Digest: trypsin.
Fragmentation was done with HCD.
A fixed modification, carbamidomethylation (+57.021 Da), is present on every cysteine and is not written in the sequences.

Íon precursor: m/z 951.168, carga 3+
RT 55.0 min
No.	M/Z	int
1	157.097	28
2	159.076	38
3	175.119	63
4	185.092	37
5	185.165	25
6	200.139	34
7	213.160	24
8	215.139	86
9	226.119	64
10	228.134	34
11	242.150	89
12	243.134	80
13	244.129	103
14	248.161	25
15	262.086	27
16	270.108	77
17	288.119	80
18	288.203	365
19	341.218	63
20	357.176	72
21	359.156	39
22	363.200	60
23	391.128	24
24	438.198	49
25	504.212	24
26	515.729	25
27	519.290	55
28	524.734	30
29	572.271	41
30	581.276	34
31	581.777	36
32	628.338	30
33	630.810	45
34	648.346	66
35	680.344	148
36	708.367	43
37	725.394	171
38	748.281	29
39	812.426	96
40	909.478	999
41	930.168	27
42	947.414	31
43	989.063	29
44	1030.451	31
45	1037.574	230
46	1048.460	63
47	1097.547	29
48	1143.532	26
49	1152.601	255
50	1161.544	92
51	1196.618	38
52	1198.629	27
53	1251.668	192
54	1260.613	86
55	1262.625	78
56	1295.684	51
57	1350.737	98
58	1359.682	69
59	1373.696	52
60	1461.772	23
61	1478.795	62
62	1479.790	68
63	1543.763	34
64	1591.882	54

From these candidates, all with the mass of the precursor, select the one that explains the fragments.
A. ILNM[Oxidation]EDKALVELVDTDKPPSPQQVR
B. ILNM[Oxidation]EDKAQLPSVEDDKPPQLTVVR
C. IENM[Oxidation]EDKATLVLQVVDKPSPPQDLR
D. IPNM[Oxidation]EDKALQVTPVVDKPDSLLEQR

C = IENM[Oxidation]EDKATLVLQVVDKPSPPQDLR. Matched fragment ions of the b and y series: 2 for A, 2 for B, 26 for C and 2 for D.

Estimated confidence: almost certain
Explained peaks: 175.119 y1+ | 288.203 y2+ | 628.338 y5+ | 725.394 y6+ | 363.200 y6++ | 812.426 y7+ | 909.478 y8+ | 1037.574 y9+ | 519.290 y9++ | 1152.601 y10+ | 1251.668 y11+ | 1350.737 y12+ | 1478.795 y13+ | 1591.882 y14+ | 243.134 b2+ | 357.176 b3+ | 504.212 b4+ | 748.281 b6+ | 947.414 b8+ | 1048.460 b9+ | 524.734 b9++ | 1161.544 b10+ | 581.276 b10++ | 1260.613 b11+ | 630.810 b11++ | 1373.696 b12+ | 708.367 y6-NH3+ | 1461.772 y13-NH3+ | 1030.451 b9-H2O+ | 515.729 b9-H2O++ | 1097.547 b10-CH4SO+ | 1143.532 b10-H2O+ | 572.271 b10-H2O++ | 1196.618 b11-CH4SO+ | 215.139 a2+ | 157.097 internal PS-CO | 185.092 internal PS | 185.165 internal LV-CO | 200.139 internal KA | 213.160 internal LV | 226.119 internal PQ | 228.134 internal QV | 242.150 internal LQ | 244.129 internal DK | 262.086 internal NM[Oxidation] | 341.218 internal VLQ | 391.128 internal ENM[Oxidation] | 438.198 internal PPQD | 581.777 b10++ 13C | 1479.790 y13+ 13C